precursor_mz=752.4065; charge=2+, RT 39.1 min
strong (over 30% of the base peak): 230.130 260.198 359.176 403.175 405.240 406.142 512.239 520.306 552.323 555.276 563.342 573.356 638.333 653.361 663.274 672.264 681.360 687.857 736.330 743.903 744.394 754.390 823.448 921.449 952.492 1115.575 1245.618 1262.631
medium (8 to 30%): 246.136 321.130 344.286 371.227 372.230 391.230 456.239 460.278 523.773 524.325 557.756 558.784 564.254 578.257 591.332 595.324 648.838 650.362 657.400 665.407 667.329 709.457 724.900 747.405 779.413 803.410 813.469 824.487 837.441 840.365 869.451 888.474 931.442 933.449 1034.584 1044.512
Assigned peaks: 260.20: y(2) +LK | 460.28: y(4) +AE | 573.36: y(5) +I | 823.45: y(7) +SY | 952.49: y(8) +E | 1262.63: y(10) +YF | 552.32: b(4) | 681.36: b(5) +E | 931.44: b(7) +SY | 1115.58: b(9) +IA | 371.23: y(3)-H2O | 1245.62: y(10)-NH3 | 524.33: a(4) | 653.36: a(5) | 743.90: prec-NH3++
First choice: KIYFESYIAELK, near certain, 99%
PTMs: none; Molecular formula: C73H110N14O20; Intensity explained: 31%; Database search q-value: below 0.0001; Order taken from the database: K1-I2, Y3-F4, S6-Y7, L11-K12

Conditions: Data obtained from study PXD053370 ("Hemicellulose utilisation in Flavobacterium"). The sample was taken from Flavobacterium sp. F52. Experimental condition: strain: DSM2064 (UW101); material: whole cells; medium: minimal A medium with xyloglucan. The protease used was trypsin. Acquisition instrument: Orbitrap Fusion.